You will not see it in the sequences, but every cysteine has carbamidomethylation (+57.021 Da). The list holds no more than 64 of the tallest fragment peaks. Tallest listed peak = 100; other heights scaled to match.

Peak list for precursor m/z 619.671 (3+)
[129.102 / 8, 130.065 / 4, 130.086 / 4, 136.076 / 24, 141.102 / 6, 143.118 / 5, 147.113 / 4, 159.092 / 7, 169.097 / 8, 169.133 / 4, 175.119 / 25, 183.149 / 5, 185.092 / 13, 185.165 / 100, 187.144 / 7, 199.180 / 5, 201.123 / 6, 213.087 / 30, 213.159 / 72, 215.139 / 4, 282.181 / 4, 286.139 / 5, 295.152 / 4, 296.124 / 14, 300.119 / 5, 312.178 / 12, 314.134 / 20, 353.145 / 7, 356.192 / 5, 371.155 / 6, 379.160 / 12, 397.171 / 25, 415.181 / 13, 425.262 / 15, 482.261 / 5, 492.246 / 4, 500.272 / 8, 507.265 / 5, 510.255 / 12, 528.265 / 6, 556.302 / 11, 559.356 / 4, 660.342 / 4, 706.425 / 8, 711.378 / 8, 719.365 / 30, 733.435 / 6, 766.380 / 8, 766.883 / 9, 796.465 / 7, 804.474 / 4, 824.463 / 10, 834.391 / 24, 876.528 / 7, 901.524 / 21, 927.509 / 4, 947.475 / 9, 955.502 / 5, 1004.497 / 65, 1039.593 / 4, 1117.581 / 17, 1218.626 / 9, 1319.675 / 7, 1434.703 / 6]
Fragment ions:
136.076	Y immonium
175.119	y1+
185.092	internal-PD-CO
185.165	a2+
187.144	internal-TI-CO
213.087	internal-PD
213.159	b2+
215.139	internal-TI
286.139	internal-GID
295.152	y2-NH3+
296.124	internal-PDT-H2O
312.178	y2+
314.134	internal-PDT
415.181	internal-PDTT
425.262	y3+
528.265	internal-PDTTI
556.302	y4+
660.342	y11++
719.365	y5+
766.380	y13++
766.883	y13++ M+1
834.391	y6+
947.475	y7+
1004.497	y8+
1117.581	y9+
1218.626	y10+
1319.675	y11+
1434.703	y12+
Possible identities: {"VILPDTTIGIDYMLHR": "99%"}
Explained intensity: 69%
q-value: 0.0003

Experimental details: The protease here was trypsin. Tandem mass spectra were obtained on Q Exactive by means of HCD fragmentation.